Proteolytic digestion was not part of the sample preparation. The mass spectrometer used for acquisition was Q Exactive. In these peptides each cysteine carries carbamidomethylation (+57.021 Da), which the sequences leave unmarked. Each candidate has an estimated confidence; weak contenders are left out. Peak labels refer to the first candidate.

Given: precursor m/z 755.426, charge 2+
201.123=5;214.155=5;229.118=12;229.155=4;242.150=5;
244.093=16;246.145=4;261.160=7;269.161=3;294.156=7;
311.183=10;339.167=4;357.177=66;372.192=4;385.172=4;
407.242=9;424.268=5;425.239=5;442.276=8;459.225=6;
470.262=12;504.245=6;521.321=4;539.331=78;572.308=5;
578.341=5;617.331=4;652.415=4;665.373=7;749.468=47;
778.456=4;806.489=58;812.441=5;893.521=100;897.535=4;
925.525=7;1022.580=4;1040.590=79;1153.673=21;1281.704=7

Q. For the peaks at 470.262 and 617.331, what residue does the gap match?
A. Taking the difference yields 147.069, in agreement with phenylalanine (F), residue mass 147.068.

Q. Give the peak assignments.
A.
229.155	y2
442.276	y4
539.331	y5
652.415	y6
749.468	y7
806.489	y8
893.521	y9
1040.590	y10
1153.673	y11
229.118	b2
357.177	b3
470.262	b4
617.331	b5
1281.704	b12
424.268	y4-H2O
1022.580	y10-H2O
339.167	b3-H2O
201.123	a2
214.155	int QL-CO
242.150	int QL
244.093	int DQ
261.160	int LF
311.183	int PGR
504.245	int DQLF
521.321	int PLPGR

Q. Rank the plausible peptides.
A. LDQLFSGPLPGRLP [0.99]

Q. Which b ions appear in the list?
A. b2, b3, b4, b5 and b12.